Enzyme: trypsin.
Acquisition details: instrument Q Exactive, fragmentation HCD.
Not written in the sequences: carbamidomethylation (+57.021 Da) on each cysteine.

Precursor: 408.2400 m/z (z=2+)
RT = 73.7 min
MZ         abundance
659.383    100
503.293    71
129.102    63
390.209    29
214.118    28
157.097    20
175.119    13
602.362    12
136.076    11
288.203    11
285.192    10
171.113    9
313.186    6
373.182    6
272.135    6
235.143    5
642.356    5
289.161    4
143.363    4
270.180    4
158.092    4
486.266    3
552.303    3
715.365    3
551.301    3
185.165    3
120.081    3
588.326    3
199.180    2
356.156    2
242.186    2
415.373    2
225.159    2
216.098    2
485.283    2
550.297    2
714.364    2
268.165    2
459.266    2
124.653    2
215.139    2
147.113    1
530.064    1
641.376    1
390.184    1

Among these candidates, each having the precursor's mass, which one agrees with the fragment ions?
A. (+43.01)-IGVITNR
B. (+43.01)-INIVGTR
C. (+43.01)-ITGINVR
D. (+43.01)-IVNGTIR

Choice A, (+43.01)-IGVITNR. Matching b and y ions: 9 for A, 3 for B, 3 for C and 4 for D.

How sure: strong
Fragment assignments:
- 175.119: y1
- 289.161: y2
- 390.209: y3
- 503.293: y4
- 602.362: y5
- 659.383: y6
- 157.097: b1
- 214.118: b2
- 313.186: b3
- 158.092: y1-NH3
- 272.135: y2-NH3
- 373.182: y3-NH3
- 485.283: y4-H2O
- 486.266: y4-NH3
- 641.376: y6-H2O
- 642.356: y6-NH3
- 129.102: a1
- 285.192: a3
- 215.139: int(IT)
- 216.098: int(TN)
- 270.180: int(GVI)